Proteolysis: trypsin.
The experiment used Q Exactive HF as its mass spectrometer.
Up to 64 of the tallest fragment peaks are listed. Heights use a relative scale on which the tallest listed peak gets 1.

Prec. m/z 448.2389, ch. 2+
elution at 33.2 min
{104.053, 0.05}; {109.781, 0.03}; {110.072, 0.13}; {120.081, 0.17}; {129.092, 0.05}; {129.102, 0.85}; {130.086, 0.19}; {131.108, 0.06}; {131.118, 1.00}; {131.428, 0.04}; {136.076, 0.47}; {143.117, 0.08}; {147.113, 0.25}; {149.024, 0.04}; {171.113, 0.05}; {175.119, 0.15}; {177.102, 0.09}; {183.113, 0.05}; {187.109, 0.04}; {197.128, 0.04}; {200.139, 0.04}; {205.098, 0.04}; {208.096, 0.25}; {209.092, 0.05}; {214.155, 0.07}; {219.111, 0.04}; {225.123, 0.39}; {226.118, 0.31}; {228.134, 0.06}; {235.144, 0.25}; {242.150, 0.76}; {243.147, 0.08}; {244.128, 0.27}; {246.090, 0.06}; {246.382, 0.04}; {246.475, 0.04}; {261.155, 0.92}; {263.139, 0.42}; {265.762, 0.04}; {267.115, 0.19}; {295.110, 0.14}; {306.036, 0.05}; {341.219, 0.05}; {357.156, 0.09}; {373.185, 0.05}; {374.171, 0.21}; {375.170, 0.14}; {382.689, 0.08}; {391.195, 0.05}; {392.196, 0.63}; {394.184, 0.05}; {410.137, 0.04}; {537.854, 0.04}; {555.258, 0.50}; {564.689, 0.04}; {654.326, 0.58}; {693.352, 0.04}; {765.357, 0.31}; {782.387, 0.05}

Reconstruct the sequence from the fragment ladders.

Neutral mass 894.463 Da (precursor m/z 448.2389, 2+).

In the y series, reading runs from the C-terminus and begins at water plus a proton (19.018):
y1 147.113: +128.095 = K
y2 261.155: +114.042 = N
y3 392.196: +131.041 = M
y4 555.258: +163.062 = Y
y5 654.326: +99.068 = V
y6 782.387: +128.061 = Q
Subtracting the last y ion from MH+: 113.08 = L/I

We read the b series from the N-terminus, starting from a proton (1.007):
b2 242.150: +241.143 = a gap that could be L/I + Q
b3 341.219: +99.069 = V

Peptide matched to the spectrum: LQVYMNK, computed mass 894.463 Da. Note that the steps do not separate L from I.

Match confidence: near certain
Peak annotations:
y1	147.113
y2	261.155
y3	392.196
y4	555.258
y5	654.326
y6	782.387
b2	242.150
b3	341.219
y1-H2O	129.102
y1-NH3	130.086
y2-H2O	243.147
y2-NH3	244.128
y3-NH3	375.170
y6-NH3	765.357
b2-NH3	225.123
a2	214.155
int(QV-CO)	200.139
int(QV)	228.134
int(VY-CO)	235.144
int(MN)	246.090
int(VY)	263.139
int(YM-CO)	267.115
int(YM)	295.110
int(QVY)	391.195
immonium M	104.053
immonium Y	136.076